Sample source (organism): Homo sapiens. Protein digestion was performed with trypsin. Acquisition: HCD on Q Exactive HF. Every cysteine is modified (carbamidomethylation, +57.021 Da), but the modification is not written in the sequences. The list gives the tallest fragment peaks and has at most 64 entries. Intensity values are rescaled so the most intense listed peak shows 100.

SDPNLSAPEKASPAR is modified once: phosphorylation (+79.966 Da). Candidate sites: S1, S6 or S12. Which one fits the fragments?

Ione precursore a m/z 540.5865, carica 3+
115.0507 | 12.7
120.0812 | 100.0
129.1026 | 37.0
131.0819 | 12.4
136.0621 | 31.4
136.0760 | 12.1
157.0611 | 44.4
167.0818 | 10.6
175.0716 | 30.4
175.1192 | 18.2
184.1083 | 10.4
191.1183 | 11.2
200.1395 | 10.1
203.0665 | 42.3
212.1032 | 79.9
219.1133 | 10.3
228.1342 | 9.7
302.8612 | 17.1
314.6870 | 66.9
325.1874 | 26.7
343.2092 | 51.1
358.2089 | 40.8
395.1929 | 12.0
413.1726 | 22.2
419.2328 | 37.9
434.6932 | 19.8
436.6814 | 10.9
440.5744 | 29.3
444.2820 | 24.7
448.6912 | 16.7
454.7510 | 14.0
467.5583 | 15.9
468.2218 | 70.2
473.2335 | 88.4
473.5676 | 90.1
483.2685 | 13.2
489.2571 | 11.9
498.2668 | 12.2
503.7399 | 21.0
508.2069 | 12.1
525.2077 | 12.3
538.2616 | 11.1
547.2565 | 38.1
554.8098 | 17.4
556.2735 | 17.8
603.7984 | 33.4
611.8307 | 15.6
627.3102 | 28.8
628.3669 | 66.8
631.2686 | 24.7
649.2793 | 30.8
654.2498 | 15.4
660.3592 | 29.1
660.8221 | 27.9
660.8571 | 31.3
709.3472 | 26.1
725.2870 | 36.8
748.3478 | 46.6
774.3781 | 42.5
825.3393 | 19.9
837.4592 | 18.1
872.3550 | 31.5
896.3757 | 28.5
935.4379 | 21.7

The peptide is SDPNLSAPEKAS[Phospho]PAR; the site is S12. Looking at y8^2 at 468.2218, y9^2 at 503.7399 and y8 at 935.4379, the match is with S12, not with S6. With the modification on S12 there is a fit to b2 at 203.0665, y8^2 at 468.2218 and y10^2 at 547.2565; with it on S1 there is not.

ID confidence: 99%
What each peak is: 473.5676 y13^3 isotope, 473.2335 y13^3, 468.2218 y8^2, 343.2092 y3, 203.0665 b2, 547.2565 y10^2, 419.2328 y8-98^2, 603.7984 y11^2, 660.8571 y13-98^2 isotope, 175.0716 a2, 660.3592 y13-98^2, 660.8221 y12^2, 325.1874 int PNL, 709.3472 y6, 935.4379 y8, 503.7399 y9^2, 175.1192 y1, 837.4592 y8-98, 554.8098 y11-98^2, 611.8307 y12-98^2, 454.7510 y9-98^2, 483.2685 y5-98, 498.2668 y10-98^2